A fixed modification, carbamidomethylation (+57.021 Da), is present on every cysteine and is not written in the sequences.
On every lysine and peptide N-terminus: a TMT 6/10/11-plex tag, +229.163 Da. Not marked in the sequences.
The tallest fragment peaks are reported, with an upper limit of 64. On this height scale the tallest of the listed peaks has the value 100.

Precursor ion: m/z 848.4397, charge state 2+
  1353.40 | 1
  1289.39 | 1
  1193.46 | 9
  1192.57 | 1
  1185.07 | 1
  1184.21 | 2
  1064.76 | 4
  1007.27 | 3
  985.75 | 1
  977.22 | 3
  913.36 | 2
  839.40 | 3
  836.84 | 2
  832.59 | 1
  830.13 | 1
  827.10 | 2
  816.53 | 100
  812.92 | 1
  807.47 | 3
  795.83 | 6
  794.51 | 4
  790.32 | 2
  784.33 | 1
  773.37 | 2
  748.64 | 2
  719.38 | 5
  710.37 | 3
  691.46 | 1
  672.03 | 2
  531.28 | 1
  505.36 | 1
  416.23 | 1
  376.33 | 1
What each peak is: 376.33 y1 +K, 505.36 y2 +E, 719.38 b4, 816.53 b5 +P, 839.40 prec-H2O^2+
Top hit: LSCEPVM[+15.9949]EEK
Probability: 95%
Close rivals: -
Chemical formula: C66[13C]8H124N14[15N]2O24S2
Monoisotopic mass: 1694.8625 Da
Mass error: +1.4 ppm
Share of listed intensity explained: 64%
Bond coverage: 4 of 9
From protein: Cdc42 effector protein 3 (CDC42EP3, Q9UKI2)
Measured neutral mass: 1694.865 Da
Residues whose order the peaks leave open: L1-E4, V6-E8

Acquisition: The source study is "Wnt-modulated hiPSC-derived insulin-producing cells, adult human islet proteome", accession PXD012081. Material from Homo sapiens was analysed. The sample: run type: fraction series; material: hiPSC-derived pancreatic endocrine cells and adult pancreatic islets (mixed in TMT pool); extract: basic pH reversed-phase peptide fraction. The sample was digested using trypsin. The instrument in this experiment was Orbitrap Fusion; ions were fragmented by CID. Low-resolution MS/MS; allow 0.5 m/z on fragment masses.